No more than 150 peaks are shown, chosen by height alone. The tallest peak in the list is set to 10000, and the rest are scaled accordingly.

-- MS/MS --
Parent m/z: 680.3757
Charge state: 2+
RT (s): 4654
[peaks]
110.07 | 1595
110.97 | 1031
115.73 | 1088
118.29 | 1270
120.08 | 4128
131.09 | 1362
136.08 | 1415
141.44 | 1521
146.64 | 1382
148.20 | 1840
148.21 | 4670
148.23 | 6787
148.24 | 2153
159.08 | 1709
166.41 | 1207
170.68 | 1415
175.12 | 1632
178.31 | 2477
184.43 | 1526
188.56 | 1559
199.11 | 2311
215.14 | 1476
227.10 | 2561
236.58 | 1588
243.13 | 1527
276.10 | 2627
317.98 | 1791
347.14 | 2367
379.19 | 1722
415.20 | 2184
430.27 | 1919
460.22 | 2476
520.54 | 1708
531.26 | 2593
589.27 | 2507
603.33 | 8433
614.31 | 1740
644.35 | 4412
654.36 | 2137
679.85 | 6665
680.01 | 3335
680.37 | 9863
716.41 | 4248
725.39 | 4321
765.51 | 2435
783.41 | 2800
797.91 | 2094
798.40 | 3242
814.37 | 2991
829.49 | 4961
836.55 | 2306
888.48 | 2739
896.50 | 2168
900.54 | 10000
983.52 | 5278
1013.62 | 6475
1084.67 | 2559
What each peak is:
m/z 175.12: y_1
m/z 276.10: b_3
m/z 347.14: b_4
m/z 460.22: b_5
m/z 531.26: b_6
m/z 603.33: y_5
m/z 644.35: b_7
m/z 716.41: y_6
m/z 829.49: y_7
m/z 900.54: y_8
m/z 1013.62: y_9
m/z 1084.67: y_10
Top candidate: GM[Oxidation]AALALLPLAM[Oxidation]R (prob. 99%)
Modified residues: oxidation on M2 and oxidation on M12 | Elemental formula: C59H106N16O16S2 | Calculated mass: 1358.7414 Da | Precursor mass error: -3.4 ppm | Matched intensity: 31% | Bond coverage: 7 of 12 | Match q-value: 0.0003 | Observed mass: 1358.737 Da | Stretches of unproven order: G1-A3, P9-M12

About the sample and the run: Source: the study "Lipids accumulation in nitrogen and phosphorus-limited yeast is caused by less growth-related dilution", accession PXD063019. The study covers Yarrowia lipolytica and Rhodotorula toruloides. Sample details: strain: IFO0880; material: cells; method: label-free data-dependent acquisition, Orbitrap Fusion Lumos. Digestion protease: trypsin. Peptides were fragmented with HCD.